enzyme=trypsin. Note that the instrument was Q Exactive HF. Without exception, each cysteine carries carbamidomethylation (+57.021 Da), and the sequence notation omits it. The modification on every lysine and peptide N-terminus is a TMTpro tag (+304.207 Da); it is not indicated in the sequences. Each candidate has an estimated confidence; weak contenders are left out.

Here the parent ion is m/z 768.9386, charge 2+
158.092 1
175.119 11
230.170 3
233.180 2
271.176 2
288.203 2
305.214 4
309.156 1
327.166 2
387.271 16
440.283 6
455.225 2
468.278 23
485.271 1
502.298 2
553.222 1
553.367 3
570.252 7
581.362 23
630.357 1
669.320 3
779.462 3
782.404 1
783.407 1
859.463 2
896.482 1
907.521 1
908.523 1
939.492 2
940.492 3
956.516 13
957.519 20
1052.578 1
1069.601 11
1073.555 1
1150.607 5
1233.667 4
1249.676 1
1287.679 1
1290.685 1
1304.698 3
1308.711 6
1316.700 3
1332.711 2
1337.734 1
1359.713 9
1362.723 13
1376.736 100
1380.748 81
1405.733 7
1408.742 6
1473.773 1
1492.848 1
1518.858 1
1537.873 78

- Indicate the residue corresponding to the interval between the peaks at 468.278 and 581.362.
  The residue mass of leucine or isoleucine (L/I) is 113.084, which matches the gap of 113.084.

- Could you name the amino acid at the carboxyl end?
  Arginine, written R.

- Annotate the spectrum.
  175.119: y1
288.203: y2
387.271: y3
502.298: y4
630.357: y5
859.463: y7
956.516: y8
1069.601: y9
468.278: b1
581.362: b2
779.462: b4
907.521: b5
1150.607: b7
1249.676: b8
158.092: y1-NH3
271.176: y2-NH3
485.271: y4-NH3
939.492: y8-NH3
1052.578: y9-NH3
440.283: a1
553.367: a2
309.156: PTQ-H2O internal
327.166: PTQ internal
455.225: PTQQ internal
570.252: PTQQD internal
669.320: PTQQDV internal
305.214: cleaved tag
908.523: b5 M+1
940.492: y8-NH3 M+1

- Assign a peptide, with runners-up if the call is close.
  YIPTQQDVLR
Chance of being right: 95%

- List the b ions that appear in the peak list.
  b1, b2, b4, b5, b7 and b8.

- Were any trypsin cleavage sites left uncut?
  None present.

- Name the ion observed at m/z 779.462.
  m/z 779.462, ion b4, the first 4 residues (YIPT), charge 1+.

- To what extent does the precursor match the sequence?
  theoretical_mz=768.9389; error=-0.4 ppm.